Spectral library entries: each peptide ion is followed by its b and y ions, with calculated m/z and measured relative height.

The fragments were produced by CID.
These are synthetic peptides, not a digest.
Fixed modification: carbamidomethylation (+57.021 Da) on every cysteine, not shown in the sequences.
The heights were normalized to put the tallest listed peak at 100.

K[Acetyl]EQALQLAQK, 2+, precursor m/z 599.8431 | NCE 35
	275.171 → 10 = y2
	300.155 → 34 = b2
	346.208 → 30 = y3
	427.243 → 2 = b7^2+
	428.214 → 26 = b3
	450.269 → 1 = y8^2+
	459.293 → 40 = y4
	462.761 → 1 = b8^2+
	499.251 → 22 = b4
	526.790 → 1 = b9^2+
	587.351 → 51 = y5
	612.335 → 18 = b5
	700.435 → 45 = y6
	740.394 → 21 = b6
	771.472 → 54 = y7
	853.478 → 24 = b7
	899.531 → 100 = y8
	924.515 → 20 = b8
	1028.573 → 9 = y9
	1052.573 → 24 = b9

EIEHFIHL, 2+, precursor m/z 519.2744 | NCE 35
	243.134 → 5 = b2
	265.160 → 3 = y4^2+
	269.161 → 13 = y2
	333.690 → 10 = y5^2+
	372.177 → 7 = b3
	382.245 → 6 = y3
	385.198 → 2 = b6^2+
	398.211 → 10 = y6^2+
	453.727 → 100 = b7^2+
	454.753 → 37 = y7^2+
	509.235 → 31 = b4
	529.313 → 9 = y4
	656.304 → 4 = b5
	666.372 → 12 = y5
	769.388 → 9 = b6
	795.415 → 13 = y6
	906.447 → 8 = b7
	908.499 → 2 = y7

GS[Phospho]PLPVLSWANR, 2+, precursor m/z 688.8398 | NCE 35
	289.162 → 3 = y2
	360.199 → 5 = y3
	435.164 → 9 = b4
	471.761 → 6 = y8^2+
	546.278 → 11 = y4
	576.830 → 25 = y10^2+
	631.285 → 16 = b6
	633.310 → 26 = y5
	660.329 → 9 = y11^2+
	744.369 → 4 = b7
	746.394 → 16 = y6
	831.401 → 2 = b8
	845.463 → 3 = y7
	942.516 → 100 = y8
	1017.481 → 1 = b9
	1055.600 → 3 = y9

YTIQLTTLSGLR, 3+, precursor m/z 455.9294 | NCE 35
	175.119 → 15 = y1
	265.118 → 62 = b2
	273.174 → 15 = y5^2+
	323.698 → 23 = y6^2+
	345.224 → 15 = y3
	374.222 → 15 = y7^2+
	378.202 → 23 = b3
	430.764 → 8 = y8^2+
	432.257 → 85 = y4
	494.793 → 8 = y9^2+
	506.261 → 23 = b4
	545.341 → 38 = y5
	551.335 → 100 = y10^2+
	601.859 → 15 = y11^2+
	619.345 → 38 = b5
	646.388 → 54 = y6
	720.393 → 15 = b6
	747.436 → 8 = y7
	821.440 → 8 = b7

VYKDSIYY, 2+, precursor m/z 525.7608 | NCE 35
	182.081 → 43 = y1
	263.139 → 20 = b2
	345.145 → 61 = y2
	391.234 → 12 = b3
	435.224 → 14 = b7^2+
	458.229 → 2 = y3
	476.227 → 2 = y7^2+
	506.261 → 3 = b4
	593.293 → 4 = b5
	660.288 → 5 = y5
	706.377 → 59 = b6
	788.383 → 90 = y6
	869.440 → 100 = b7
	951.446 → 15 = y7

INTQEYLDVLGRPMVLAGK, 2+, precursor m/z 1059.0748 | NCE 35
	388.255 → 12 = y4
	457.241 → 2 = b4
	487.324 → 5 = y5
	521.315 → 1 = y10^2+
	570.850 → 3 = y11^2+
	586.283 → 5 = b5
	618.364 → 4 = y6
	684.905 → 2 = y13^2+
	701.870 → 2 = b12^2+
	715.417 → 53 = y7
	749.346 → 11 = b6
	750.396 → 7 = b13^2+
	766.437 → 8 = y14^2+
	815.917 → 2 = b14^2+
	830.958 → 10 = y15^2+
	862.430 → 5 = b7
	865.451 → 8 = b15^2+
	871.518 → 19 = y8
	894.987 → 13 = y16^2+
	921.993 → 3 = b16^2+
	928.540 → 100 = y9
	945.511 → 28 = y17^2+
	957.511 → 7 = b17^2+
	977.457 → 22 = b8
	986.022 → 3 = b18^2+
	1002.533 → 21 = y18^2+
	1041.624 → 82 = y10
	1076.526 → 9 = b9
	1140.692 → 84 = y11
	1189.610 → 9 = b10
	1246.631 → 2 = b11
	1255.719 → 54 = y12
	1368.803 → 36 = y13
	1402.733 → 78 = b12
	1499.785 → 1 = b13
	1531.866 → 33 = y14
	1630.826 → 8 = b14
	1660.909 → 13 = y15
	1729.894 → 27 = b15
	1788.968 → 2 = y16
	1842.978 → 21 = b16
	1890.015 → 1 = y17
	1914.015 → 18 = b17
	1971.037 → 3 = b18

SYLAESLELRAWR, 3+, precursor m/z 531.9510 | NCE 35
	251.103 → 13 = b2
	364.187 → 7 = b3
	415.735 → 2 = y6^2+
	435.224 → 3 = b4
	472.277 → 2 = y7^2+
	515.793 → 4 = y8^2+
	580.315 → 9 = y9^2+
	615.833 → 25 = y10^2+
	672.375 → 100 = y11^2+